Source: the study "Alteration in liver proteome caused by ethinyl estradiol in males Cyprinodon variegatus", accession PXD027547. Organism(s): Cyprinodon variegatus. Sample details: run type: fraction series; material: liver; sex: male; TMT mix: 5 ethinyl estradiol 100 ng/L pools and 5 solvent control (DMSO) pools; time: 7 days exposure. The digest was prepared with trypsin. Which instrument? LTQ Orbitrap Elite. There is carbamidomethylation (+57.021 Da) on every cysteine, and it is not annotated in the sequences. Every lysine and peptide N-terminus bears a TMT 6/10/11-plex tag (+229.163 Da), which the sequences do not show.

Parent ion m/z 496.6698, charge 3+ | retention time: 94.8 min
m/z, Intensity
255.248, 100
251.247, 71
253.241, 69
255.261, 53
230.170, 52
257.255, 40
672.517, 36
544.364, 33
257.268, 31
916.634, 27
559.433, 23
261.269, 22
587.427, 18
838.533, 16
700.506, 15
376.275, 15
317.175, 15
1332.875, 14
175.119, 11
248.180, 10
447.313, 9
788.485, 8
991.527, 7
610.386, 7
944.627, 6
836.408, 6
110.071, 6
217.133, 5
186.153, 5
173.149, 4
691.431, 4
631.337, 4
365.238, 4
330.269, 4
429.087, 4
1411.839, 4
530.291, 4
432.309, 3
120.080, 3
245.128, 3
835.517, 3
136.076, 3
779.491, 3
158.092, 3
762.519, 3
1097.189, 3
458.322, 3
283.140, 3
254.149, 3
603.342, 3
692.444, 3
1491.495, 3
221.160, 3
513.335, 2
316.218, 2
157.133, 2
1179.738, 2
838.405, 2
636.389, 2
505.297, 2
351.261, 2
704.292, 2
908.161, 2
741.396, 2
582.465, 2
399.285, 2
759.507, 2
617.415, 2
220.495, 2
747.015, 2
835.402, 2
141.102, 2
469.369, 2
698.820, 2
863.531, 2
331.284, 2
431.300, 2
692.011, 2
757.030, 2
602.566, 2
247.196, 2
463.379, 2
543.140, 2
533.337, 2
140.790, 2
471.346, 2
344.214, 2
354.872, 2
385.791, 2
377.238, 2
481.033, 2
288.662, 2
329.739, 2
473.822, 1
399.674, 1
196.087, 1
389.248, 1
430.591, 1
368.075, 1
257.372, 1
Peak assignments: 120.080 [F immonium], 230.170 [whole tag], 376.275 [y1], 399.285 [b3++], 447.313 [y2], 544.364 [y3], 559.433 [a1], 587.427 [b1], 672.517 [a2], 691.431 [y4], 700.506 [b2], 788.485 [y5], 916.634 [a4], 944.627 [b4]
Rank 1: KLPFPAK
Est. probability: 0.99
Mods: only the fixed ones; Theoretical neutral mass: 1486.9844 Da; Residues the ladder does not order: none